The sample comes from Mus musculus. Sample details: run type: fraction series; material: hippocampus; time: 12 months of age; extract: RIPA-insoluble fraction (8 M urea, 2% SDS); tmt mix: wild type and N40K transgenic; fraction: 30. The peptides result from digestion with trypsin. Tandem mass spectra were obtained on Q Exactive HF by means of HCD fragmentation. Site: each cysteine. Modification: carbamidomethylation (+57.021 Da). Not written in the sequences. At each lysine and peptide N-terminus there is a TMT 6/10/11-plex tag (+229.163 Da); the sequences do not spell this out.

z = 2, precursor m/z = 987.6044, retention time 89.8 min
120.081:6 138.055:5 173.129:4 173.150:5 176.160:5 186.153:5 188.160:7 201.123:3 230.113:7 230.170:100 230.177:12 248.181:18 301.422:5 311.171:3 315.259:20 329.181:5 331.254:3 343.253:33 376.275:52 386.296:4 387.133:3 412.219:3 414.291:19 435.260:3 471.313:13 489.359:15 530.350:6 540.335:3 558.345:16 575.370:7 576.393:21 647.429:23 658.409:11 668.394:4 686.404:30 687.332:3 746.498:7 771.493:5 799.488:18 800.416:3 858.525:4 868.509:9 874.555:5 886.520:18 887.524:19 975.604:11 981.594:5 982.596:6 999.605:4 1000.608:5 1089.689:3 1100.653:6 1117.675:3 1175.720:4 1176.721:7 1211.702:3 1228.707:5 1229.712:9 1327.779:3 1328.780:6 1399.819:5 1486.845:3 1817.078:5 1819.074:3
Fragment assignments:
cleaved tag 230.170
y1 376.275
b1 343.253
b5 686.404
y4 647.429
y3 576.393
a1 315.259
b2 414.291
b7 13C 887.524
b6 799.488
b7 886.520
b4 558.345
y2 489.359
b3 471.313
a5 658.409
y7 975.604
b7-H2O 868.509
TQ internal 230.113
y5 746.498
a4 530.350
b9 1100.653
b8-H2O 13C 982.596
b8 13C 1000.608
a6 771.493
SQL internal 329.181
b8-H2O 981.594
y6 874.555
b10 1228.707
b8 999.605
a7 858.525
y9 1175.720
LS-CO internal 173.129
b5-H2O 668.394
a2 386.296
b11 1327.779
LS internal 201.123
SQL-H2O internal 311.171
b4-H2O 540.335
Match: LAGSQLSITQVASIK (prob. 99%)
Modified residues: only the fixed ones | Formula: C82[13C]8H158N20[15N]2O26 | Calculated monoisotopic mass: 1973.1927 Da | Mass error: +0.8 ppm | Intensity explained: 79% | Cleavages seen: 14 of 14 | Protein: RAS protein activator like 2 (Rasal2, E9PW37) | Residues: 880-894 | Species: Mus musculus | Observed mass: 1973.194 Da | Stretches of unproven order: none